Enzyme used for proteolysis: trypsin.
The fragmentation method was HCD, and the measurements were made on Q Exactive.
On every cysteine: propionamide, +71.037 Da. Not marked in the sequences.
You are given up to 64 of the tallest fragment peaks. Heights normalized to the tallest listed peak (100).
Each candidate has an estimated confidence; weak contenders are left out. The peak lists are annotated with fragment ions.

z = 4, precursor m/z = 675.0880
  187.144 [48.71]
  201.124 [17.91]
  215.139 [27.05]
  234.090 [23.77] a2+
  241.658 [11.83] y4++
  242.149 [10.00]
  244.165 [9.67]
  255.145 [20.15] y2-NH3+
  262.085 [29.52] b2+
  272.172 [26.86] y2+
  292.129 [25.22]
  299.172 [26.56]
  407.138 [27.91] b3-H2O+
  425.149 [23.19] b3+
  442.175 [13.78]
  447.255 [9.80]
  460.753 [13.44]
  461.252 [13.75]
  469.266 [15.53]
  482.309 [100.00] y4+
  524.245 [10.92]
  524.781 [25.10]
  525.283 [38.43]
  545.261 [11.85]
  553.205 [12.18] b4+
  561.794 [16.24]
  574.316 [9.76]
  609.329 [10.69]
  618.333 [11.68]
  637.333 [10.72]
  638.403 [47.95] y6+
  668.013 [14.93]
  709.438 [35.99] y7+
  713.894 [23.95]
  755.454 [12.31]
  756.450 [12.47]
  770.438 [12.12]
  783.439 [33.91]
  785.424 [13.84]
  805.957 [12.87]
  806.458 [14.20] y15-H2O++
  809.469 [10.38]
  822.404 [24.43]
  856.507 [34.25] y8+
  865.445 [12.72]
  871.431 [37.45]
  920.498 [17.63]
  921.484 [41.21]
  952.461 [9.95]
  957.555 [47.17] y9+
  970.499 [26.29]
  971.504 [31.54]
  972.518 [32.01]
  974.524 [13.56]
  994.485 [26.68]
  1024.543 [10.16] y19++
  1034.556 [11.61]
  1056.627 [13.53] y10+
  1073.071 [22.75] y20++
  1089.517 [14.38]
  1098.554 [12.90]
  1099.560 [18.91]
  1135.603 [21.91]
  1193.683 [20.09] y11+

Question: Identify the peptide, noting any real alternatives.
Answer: {"CSYQPTMEGVHTVHVTFAGVPIPR": "99%"}